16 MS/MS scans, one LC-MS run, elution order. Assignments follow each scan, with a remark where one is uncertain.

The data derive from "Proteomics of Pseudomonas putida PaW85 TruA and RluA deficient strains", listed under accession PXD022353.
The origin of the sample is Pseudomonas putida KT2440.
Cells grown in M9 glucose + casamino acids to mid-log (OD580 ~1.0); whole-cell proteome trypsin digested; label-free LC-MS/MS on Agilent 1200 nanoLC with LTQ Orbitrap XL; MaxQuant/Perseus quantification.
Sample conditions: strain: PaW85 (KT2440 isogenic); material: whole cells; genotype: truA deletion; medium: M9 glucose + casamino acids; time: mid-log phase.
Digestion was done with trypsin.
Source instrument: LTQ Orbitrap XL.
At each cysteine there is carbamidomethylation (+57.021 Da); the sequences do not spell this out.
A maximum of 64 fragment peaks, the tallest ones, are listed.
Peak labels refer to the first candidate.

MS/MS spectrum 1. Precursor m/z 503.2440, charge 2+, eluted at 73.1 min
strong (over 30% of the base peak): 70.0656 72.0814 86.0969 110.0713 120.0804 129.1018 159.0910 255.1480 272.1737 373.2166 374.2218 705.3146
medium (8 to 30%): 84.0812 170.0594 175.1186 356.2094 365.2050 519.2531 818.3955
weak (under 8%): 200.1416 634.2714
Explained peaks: 175.1186 y1 | 519.2531 y4 | 634.2714 y5 | 705.3146 y6 | 818.3955 y7 | 272.1737 a2 | 86.0969 immonium L/I | 159.0910 immonium W
Best candidate: WLADTENR isolated at M+1 (prob. 99%)
Theoretical neutral mass: 1003.4723 Da
Protein: N-acetylmuramoyl-L-alanine amidase AmiC (amiC, Q88DD0)
Neutral mass: 1004.473 Da (M+1 peak)

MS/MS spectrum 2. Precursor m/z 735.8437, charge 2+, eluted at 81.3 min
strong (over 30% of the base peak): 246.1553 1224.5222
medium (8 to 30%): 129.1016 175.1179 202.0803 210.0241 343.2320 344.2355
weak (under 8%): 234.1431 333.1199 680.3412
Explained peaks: 175.1179 y1 | 246.1553 y2 | 680.3412 y5 | 202.0803 b2 | 333.1199 b3 | 1224.5222 b10
Best candidate: SNMLTQDYRDAR isolated at M+1 (prob. 90%)
Theoretical neutral mass: 1468.6729 Da
Protein: Lipoprotein (PP_4199, Q88F99)
Neutral mass: 1469.673 Da (M+1 peak)

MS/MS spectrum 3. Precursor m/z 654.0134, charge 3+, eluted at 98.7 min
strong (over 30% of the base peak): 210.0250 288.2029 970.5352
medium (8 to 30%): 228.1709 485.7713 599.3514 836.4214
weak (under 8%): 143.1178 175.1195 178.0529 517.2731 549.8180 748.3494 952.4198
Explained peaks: 175.1195 y1 | 288.2029 y2 | 517.2731 y5 | 748.3494 y7 | 952.4198 y9 | 836.4214 b17++ | 143.1178 a2
Best candidate: AVVLRGEGPKGFCAGGDIR isolated at M+1 (prob. 90%)
Theoretical neutral mass: 1958.0156 Da
Protein: 3-hydroxyisobutyryl-CoA hydrolase (PP_3491, Q88H70)
Neutral mass: 1959.018 Da (M+1 peak)

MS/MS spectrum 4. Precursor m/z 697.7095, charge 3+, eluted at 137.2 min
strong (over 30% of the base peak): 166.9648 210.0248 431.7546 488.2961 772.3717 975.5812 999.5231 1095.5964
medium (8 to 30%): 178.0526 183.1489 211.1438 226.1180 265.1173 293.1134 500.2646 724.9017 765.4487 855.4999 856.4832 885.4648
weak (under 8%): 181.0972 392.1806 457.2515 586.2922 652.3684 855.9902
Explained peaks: 457.2515 y4 | 586.2922 y5 | 772.3717 y6 | 885.4648 y7 | 1095.5964 y9 | 724.9017 y12++ | 293.1134 b2 | 392.1806 b3 | 265.1173 a2
Best candidate: EYVLHPQKPLLWEARPN isolated at M+1 (prob. 99%)
Theoretical neutral mass: 2089.1109 Da
Protein: Uncharacterized protein (PP_5742, A0A140FW15)
Neutral mass: 2090.107 Da (M+1 peak)

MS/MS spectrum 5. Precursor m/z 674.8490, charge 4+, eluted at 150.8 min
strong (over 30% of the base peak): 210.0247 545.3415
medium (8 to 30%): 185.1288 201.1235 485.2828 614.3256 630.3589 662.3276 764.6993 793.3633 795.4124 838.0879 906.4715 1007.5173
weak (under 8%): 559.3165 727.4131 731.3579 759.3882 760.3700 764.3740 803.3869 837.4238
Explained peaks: 559.3165 y5 | 630.3589 y6 | 906.4715 y8 | 1007.5173 y9 | 837.4238 y23+++ | 185.1288 b2
Best candidate: AIEGN(deam)GFKSLKEGQQVTFEAVQGQK isolated at M+2 (prob. 80%)
Neutral mass: 2695.367 Da (M+2 peak)

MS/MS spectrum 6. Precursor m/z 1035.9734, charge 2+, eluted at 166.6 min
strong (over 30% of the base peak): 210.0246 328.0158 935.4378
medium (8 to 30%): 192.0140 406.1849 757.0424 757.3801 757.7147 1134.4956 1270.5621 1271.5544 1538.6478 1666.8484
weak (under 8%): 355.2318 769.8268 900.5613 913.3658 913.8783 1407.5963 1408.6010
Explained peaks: 406.1849 y3 | 935.4378 y8 | 1270.5621 y11 | 1407.5963 y12 | 355.2318 b3 | 1134.4956 b9 | 913.3658 y15-NH3++ | 1271.5544 b11-NH3 | 1408.6010 y12 iso1
Best candidate: ILQFCHGYDGPFLDCAR isolated at M+2 (prob. 90%)
Theoretical neutral mass: 2067.9295 Da
Protein: Glycosyl transferase (PP_4943, Q88D84)
Neutral mass: 2069.932 Da (M+2 peak)

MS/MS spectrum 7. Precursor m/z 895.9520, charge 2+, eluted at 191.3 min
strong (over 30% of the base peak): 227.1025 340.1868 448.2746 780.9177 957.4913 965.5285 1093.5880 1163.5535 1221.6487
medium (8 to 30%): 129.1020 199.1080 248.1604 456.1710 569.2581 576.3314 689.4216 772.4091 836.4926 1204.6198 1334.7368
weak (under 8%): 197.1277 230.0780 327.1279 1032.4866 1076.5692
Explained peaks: 248.1604 y2 | 448.2746 y4 | 576.3314 y5 | 689.4216 y6 | 836.4926 y7 | 965.5285 y8 | 1093.5880 y9 | 1221.6487 y10 | 1334.7368 y11 | 780.9177 y13++ | 230.0780 b2 | 327.1279 b3 | 456.1710 b4 | 569.2581 b5 | 129.1020 y1-H2O | 1076.5692 y9-NH3 | 1204.6198 y10-NH3 | 772.4091 y13-NH3++ | 199.1080 PE-CO internal | 227.1025 PE internal | 340.1868 PEL internal
Best candidate: NDPELQQEFLQSLTK isolated at M+1 (prob. 99%)
Theoretical neutral mass: 1788.8894 Da
Protein: Lipoprotein (PP_1204, Q88NK3)
Neutral mass: 1789.889 Da (M+1 peak)

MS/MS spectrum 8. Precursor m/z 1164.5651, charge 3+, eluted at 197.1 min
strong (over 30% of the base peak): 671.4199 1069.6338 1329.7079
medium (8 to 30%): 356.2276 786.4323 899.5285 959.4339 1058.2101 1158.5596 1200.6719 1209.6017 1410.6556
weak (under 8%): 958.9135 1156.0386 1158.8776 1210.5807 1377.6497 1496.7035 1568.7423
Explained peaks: 671.4199 y6 | 786.4323 y7 | 899.5285 y8 | 1069.6338 y10 | 1200.6719 y11 | 1329.7079 y12 | 356.2276 b3 | 958.9135 b19++ | 1377.6497 b14-H2O
Best candidate: VKQGSGNFGYNAATGEYGDMIEMGILDPAKVTR isolated at M+2 (prob. 55%); or VKQGSGNYGYNAASGEYGDMIEMGILDPAKVTR (prob. 25%); or VKNGSGNYGYNAATGEYGDMIEMGILDPAKVTR (prob. 5%)
The fragments do not clearly separate these candidates.
Neutral mass: 3490.673 Da (M+2 peak)

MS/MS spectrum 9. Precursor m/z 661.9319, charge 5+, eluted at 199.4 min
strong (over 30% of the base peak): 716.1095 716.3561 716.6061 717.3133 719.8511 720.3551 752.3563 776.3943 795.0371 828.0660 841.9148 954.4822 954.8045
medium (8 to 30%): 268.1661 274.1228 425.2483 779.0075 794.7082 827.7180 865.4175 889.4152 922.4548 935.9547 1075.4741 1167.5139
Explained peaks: 752.3563 y6 | 889.4152 y7 | 1075.4741 y8 | 716.3561 y11++ | 794.7082 y20+++ | 827.7180 y21+++ | 865.4175 y22+++ | 954.4822 y25+++ | 268.1661 PGL internal | 795.0371 y20+++ iso1
Best candidate: AVLCPGLLVSFEDKASGEKVEWHYEDGLR isolated at M+1 (prob. 65%); or AVLCPGLLVSFEDKGTGEKVEWHYEDGLR isolated at M+1 (prob. 25%)
The fragments do not clearly separate these candidates.
Neutral mass: 3304.623 Da (M+1 peak)

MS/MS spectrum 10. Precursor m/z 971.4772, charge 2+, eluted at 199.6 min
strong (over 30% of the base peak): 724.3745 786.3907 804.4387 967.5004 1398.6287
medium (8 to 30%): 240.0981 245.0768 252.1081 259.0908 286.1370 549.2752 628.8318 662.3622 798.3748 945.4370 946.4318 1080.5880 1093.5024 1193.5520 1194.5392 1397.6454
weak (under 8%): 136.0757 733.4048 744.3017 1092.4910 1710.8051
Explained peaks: 252.1081 b2 | 549.2752 b5 | 662.3622 b6 | 733.4048 b7 | 804.4387 b8 | 967.5004 b9 | 1080.5880 b10 | 1710.8051 b16 | 136.0757 immonium Y
Best candidate: HNPTVIAAYLGADEEELV isolated at M+1 (prob. 90%)
Theoretical neutral mass: 1939.9527 Da
Protein: High-affinity branched-chain amino acid transport ATP-binding protein BraF (braF, Q88DG1)
Neutral mass: 1940.940 Da (M+1 peak)

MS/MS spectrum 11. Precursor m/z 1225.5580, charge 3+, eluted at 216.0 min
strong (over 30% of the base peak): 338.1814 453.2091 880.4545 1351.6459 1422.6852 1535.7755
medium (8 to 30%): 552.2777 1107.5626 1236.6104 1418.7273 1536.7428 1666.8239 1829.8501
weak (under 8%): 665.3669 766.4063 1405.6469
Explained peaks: 338.1814 y2 | 453.2091 y3 | 552.2777 y4 | 665.3669 y5 | 766.4063 y6 | 880.4545 y7 | 1107.5626 y9 | 1236.6104 y10 | 1351.6459 y11 | 1422.6852 y12 | 1535.7755 y13 | 1666.8239 y14 | 1829.8501 y15 | 1405.6469 y12-NH3
Best candidate: EKFIEN(deam)GGPNGGDGGDGGSVYMIADENLNTLVDYR (prob. 40%); or EKFIENGGPN(deam)GGDGGDGGSVYMIADENLNTLVDYR (prob. 40%); or EKFIENGGPNGGDGGDGGSVYMIADENLNTLVDYR isolated at M+1 (prob. 10%)
A deamidated peptide is hard to tell from a heavier isotope of the unmodified one.
Protein: GTPase Obg (obg, Q88Q08)
Neutral mass: 3673.652 Da

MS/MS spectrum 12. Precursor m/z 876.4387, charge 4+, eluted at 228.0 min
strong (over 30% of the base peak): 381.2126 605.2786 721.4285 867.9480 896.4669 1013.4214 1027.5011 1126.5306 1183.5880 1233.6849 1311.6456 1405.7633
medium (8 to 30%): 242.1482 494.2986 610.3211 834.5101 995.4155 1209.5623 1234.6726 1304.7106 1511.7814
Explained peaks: 381.2126 y3 | 494.2986 y4 | 721.4285 y6 | 834.5101 y7 | 1233.6849 y11 | 1304.7106 y12 | 1405.7633 y13 | 1013.4214 b10 | 1126.5306 b11 | 995.4155 b10-H2O | 1209.5623 b12-H2O | 605.2786 b12-H2O++ | 242.1482 IQ internal
Best candidate: DSVHGPFDGTITIDEANNTITAN(deam)GNLIQVIYAK (prob. 75%); or DSVHGPFDGTITIDEANNTITANGN(deam)LIQVIYAK (prob. 10%)
These differ only in where the modification sits.
Protein: Glyceraldehyde-3-phosphate dehydrogenase (gapB, Q88KZ0)
Neutral mass: 3501.726 Da

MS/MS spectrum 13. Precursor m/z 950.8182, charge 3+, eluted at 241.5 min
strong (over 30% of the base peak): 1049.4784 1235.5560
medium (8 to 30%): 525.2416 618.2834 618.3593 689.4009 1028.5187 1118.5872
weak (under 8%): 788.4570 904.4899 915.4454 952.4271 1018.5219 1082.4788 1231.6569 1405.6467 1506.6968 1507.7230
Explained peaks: 952.4271 y7 | 1049.4784 y8 | 525.2416 y8++ | 1235.5560 y9 | 618.2834 y9++
Best candidate: VALSESDLSLPTVTSIWPNANWYER isolated at M+2 (prob. 60%)
Neutral mass: 2849.433 Da (M+2 peak)

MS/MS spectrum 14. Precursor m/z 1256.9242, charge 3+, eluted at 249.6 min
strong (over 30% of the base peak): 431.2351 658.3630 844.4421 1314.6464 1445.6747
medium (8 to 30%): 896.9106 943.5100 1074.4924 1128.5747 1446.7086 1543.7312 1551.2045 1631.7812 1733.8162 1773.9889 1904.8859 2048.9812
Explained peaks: 431.2351 y4 | 658.3630 y6 | 844.4421 y7 | 943.5100 y8 | 1128.5747 y10 | 1314.6464 y12 | 1445.6747 y13 | 1631.7812 y14 | 1904.8859 y17
Best candidate: IVDPEDRNTTM(ox)LFGDAATATWMGENAVWNLGQAR isolated at M+2 (prob. 70%); or IVDPEDRN(deam)TTM(ox)LFGDAATATWMGENAVWNLGQAR isolated at M+1 (prob. 20%)
A deamidated peptide is hard to tell from a heavier isotope of the unmodified one.
Protein: Beta-ketoacyl-acyl-carrier-protein synthase I (PP_4379, Q88ES4)
Neutral mass: 3767.751 Da (M+2 peak)

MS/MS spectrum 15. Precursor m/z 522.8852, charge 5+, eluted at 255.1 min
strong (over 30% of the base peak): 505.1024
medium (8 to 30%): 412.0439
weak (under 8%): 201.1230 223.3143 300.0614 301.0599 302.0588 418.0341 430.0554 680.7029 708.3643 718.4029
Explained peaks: nothing assigned
Best candidate: no reliable match
Neutral mass: 2609.390 Da

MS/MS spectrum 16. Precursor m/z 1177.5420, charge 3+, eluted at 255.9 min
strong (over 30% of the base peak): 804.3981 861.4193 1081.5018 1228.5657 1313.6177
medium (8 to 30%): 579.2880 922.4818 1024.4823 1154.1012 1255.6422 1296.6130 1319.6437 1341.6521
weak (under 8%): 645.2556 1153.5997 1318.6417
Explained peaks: 579.2880 y5 | 804.3981 y8 | 861.4193 y9 | 1024.4823 y10 | 1081.5018 y11 | 1228.5657 y12 | 1341.6521 y13 | 1296.6130 b13-NH3 | 645.2556 PESMAE internal
Best candidate: GQSPLMALNCAGLPESMAETELFGYGPGAFEGAR isolated at M+2 (prob. 35%); or GQSPLMALN(deam)CAGLPESMAETELFGYGPGAFEGAR isolated at M+1 (prob. 15%); or GQAPLM(ox)ALNCAGLPESMAETELFGYGPGAFEGAR isolated at M+2 (prob. 5%)
Neutral mass: 3529.604 Da (M+2 peak)